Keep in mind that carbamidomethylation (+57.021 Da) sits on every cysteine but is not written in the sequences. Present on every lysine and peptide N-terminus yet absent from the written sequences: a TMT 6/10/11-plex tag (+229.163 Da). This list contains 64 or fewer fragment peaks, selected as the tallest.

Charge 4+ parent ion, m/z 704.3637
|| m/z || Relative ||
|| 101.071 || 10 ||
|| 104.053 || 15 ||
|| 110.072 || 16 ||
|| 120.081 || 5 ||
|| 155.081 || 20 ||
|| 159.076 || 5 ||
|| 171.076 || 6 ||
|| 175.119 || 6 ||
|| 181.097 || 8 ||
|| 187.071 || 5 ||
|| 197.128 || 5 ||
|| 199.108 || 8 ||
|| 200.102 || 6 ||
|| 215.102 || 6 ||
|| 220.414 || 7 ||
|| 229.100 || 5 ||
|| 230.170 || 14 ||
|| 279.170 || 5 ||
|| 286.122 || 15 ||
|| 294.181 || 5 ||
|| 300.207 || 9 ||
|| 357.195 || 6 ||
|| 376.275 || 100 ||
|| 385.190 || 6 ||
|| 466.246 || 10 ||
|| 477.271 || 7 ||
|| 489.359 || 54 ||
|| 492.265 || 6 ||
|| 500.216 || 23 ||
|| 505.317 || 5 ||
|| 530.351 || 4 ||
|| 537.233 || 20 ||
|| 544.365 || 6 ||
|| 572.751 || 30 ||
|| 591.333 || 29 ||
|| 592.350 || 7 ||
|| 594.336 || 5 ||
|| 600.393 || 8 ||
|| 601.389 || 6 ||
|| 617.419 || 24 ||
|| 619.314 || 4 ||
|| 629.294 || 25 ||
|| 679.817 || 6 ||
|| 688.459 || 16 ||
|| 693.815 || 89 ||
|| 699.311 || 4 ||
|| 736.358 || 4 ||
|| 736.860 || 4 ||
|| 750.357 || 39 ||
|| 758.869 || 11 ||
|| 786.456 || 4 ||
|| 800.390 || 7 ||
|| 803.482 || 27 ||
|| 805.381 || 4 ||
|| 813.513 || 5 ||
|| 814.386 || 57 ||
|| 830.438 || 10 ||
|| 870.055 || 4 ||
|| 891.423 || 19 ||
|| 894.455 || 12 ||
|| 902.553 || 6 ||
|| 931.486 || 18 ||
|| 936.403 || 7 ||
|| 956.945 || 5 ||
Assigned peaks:
376.28	y1
693.82	b10++
814.39	b12++
489.36	y2
750.36	b11++
572.75	b8++
803.48	y5
629.29	b9++
617.42	y3
500.22	int PGMVD
155.08	int PG
537.23	b7++
891.42	b14++
110.07	imm H
688.46	y4
286.12	int PGM
104.05	imm M
230.17	intact tag
101.07	imm Q
600.39	y3-NH3
936.40	b6
385.19	int PGMV
902.55	y6
215.10	int VD
200.10	int AQ
159.08	int DA-CO
956.95	b15++
594.34	y9++
187.07	int DA
786.46	y5-NH3
805.38	b12-H2O++
Suggested sequence: GMEEMEHALEIQPGMVDAQIK (0.99)
Modified residues: only the fixed ones; Calculated mass: 2813.4168 Da; Explained intensity: 73%; Bond coverage: 14 of 20; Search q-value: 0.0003; Organism: Oceanidesulfovibrio marinus; Observed mass: 2813.426 Da; Residues the ladder does not order: G1-E6, P13-G14

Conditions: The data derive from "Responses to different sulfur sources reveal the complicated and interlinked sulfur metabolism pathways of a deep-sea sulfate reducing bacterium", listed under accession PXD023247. The biological source of the sample is Oceanidesulfovibrio marinus. Experimental condition: run type: fraction series; strain: CS1; material: cells. The digest was prepared with trypsin. The instrument was Q Exactive Plus, and the fragmentation method was HCD.